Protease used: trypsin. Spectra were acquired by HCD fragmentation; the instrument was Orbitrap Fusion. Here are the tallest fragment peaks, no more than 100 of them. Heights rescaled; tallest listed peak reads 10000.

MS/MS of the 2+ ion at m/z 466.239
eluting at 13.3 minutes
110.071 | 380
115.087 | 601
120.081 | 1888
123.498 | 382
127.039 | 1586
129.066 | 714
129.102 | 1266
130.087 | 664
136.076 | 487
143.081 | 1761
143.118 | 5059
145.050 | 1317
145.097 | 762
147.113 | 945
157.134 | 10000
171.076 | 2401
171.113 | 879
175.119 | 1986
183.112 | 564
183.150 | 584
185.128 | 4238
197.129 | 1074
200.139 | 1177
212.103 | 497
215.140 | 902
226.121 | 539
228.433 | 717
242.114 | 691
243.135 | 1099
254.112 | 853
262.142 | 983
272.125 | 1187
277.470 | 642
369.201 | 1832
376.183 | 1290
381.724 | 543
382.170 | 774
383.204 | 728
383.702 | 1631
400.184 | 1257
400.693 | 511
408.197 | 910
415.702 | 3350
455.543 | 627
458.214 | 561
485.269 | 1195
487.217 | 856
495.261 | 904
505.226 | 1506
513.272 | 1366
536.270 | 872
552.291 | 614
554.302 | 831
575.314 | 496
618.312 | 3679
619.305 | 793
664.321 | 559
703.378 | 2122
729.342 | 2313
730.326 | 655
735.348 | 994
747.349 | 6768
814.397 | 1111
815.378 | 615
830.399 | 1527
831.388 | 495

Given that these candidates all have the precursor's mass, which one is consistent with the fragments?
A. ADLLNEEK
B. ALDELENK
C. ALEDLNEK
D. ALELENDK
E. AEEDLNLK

D
Compare the matched b and y ions: 1 for A, 3 for B, 4 for C, 7 for D and 1 for E.

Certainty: 99%
Peak annotations:
y1	147.11
y2	262.14
y3	376.18
y4	505.23
y5	618.31
y6	747.35
b2	185.13
y1-H2O	129.10
y1-NH3	130.09
y4-H2O	487.22
y6-H2O	729.34
y6-NH3	730.33
a2	157.13